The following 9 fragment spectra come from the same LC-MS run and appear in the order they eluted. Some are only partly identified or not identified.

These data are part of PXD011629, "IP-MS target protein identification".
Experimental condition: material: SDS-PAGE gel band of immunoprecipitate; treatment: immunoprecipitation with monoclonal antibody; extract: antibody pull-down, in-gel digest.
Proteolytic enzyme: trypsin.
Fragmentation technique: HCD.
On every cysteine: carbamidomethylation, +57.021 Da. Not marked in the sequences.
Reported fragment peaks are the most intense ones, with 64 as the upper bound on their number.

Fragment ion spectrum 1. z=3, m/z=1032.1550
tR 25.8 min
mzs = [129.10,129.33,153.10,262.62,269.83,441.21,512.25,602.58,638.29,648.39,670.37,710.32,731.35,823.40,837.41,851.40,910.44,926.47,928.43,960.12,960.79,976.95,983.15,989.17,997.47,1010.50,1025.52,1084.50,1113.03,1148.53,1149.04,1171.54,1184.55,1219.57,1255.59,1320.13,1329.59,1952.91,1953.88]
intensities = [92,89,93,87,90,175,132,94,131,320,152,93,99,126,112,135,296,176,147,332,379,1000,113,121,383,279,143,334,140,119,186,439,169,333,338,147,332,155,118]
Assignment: not identified

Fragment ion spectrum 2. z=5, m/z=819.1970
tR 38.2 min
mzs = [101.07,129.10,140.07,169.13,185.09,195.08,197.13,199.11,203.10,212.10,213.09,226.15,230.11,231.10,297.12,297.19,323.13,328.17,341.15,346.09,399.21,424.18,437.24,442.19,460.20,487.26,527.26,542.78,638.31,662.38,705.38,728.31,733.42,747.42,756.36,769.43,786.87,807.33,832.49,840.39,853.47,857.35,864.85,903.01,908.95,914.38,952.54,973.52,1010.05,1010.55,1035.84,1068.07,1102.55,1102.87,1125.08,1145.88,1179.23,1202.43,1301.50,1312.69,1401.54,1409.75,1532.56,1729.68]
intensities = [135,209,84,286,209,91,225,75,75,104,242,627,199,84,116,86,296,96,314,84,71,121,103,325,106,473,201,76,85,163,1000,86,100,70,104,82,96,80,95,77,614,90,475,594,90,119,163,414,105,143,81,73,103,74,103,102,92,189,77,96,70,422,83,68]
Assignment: not identified
Some peaks fit a peptide that may have been co-isolated: ETQTPVMAQPKEDEEEDDDVVAPKPPIEPEEEKTLK, charge 5, m/z 819.00; its peaks: b2 at 231.10; b4 at 460.20; y6 at 747.42; y8 at 973.52; y11 at 1312.69; y12 at 1409.75

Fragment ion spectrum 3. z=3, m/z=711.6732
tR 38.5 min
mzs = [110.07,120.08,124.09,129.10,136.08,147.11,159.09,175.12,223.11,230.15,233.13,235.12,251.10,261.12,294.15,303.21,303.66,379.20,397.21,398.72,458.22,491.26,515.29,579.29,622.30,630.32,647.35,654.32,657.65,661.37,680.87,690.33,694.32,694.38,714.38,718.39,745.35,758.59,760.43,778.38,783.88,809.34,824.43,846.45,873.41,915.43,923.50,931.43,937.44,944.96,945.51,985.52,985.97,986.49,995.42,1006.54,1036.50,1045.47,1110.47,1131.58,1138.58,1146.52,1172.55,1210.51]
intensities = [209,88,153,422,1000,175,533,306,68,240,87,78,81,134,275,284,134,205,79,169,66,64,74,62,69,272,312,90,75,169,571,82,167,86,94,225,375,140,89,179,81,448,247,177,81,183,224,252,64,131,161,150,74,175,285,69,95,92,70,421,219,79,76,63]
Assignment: unknown

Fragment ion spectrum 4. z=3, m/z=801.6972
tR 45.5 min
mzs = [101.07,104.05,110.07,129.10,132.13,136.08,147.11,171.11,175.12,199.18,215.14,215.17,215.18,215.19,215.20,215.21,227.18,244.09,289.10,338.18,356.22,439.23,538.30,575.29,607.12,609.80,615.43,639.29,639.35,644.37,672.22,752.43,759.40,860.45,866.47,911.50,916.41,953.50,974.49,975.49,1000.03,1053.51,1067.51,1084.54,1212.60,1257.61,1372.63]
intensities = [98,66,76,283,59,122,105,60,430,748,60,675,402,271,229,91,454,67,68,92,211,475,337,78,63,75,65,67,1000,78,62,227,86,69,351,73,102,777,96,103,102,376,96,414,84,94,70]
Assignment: no confident match

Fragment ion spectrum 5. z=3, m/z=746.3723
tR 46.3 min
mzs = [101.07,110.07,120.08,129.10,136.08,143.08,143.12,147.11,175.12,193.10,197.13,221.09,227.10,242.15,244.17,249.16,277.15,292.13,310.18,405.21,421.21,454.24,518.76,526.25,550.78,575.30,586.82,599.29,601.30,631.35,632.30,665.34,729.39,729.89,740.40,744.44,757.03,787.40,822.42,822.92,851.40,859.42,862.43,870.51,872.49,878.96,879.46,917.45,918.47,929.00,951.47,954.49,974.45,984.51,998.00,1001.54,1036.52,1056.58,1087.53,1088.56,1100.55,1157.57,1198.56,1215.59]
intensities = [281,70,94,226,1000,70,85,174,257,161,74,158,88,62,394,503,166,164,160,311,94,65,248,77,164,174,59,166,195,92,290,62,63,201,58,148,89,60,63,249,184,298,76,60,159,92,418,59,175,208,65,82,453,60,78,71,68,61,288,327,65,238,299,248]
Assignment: unidentified

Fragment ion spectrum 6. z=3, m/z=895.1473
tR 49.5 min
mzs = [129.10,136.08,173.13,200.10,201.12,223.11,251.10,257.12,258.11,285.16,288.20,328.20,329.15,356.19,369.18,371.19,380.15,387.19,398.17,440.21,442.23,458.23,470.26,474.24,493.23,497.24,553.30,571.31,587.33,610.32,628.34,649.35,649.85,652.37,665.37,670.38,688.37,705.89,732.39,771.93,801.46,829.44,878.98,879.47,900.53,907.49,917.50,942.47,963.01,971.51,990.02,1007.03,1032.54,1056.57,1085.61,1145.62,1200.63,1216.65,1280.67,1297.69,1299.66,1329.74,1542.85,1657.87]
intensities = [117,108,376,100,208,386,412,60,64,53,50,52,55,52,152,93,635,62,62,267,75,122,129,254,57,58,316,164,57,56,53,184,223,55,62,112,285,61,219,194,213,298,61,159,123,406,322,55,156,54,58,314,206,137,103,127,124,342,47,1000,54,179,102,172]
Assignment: not identified

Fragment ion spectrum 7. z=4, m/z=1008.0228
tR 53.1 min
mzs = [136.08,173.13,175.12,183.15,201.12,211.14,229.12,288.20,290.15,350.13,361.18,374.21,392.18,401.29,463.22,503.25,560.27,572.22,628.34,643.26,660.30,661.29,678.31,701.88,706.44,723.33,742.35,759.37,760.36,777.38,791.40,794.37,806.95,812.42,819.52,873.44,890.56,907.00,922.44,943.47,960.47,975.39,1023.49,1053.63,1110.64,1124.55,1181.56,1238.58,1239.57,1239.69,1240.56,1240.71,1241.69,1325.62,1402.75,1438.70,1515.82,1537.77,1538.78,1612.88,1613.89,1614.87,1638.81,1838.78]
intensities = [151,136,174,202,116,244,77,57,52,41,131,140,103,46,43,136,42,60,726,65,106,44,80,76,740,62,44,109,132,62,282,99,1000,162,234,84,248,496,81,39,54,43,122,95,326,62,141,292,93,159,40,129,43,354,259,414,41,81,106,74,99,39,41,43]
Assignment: unassigned

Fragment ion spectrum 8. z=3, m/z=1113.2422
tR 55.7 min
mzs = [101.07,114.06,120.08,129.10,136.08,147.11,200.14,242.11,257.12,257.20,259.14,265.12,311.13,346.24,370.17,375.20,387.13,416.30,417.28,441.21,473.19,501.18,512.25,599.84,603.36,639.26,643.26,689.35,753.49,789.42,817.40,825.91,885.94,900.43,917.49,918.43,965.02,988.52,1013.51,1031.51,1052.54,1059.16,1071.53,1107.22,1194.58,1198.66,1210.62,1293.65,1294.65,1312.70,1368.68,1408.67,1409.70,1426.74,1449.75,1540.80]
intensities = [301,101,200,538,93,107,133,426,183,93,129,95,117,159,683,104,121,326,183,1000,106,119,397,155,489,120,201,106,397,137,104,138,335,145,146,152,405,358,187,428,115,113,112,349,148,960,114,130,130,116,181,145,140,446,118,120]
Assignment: no peptide assigned

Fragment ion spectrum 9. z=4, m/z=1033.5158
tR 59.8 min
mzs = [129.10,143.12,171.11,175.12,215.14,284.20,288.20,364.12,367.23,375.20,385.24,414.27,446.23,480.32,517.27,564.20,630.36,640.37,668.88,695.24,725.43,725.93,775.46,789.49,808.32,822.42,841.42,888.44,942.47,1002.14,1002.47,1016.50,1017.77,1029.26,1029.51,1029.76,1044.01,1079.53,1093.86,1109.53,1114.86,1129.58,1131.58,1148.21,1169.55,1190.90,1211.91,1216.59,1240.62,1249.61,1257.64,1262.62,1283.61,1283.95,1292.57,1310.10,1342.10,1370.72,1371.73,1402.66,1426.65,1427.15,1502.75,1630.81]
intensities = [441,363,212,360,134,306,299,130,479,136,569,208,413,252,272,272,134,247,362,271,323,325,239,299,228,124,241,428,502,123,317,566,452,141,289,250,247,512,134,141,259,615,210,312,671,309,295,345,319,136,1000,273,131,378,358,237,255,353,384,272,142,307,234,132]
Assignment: no reliable match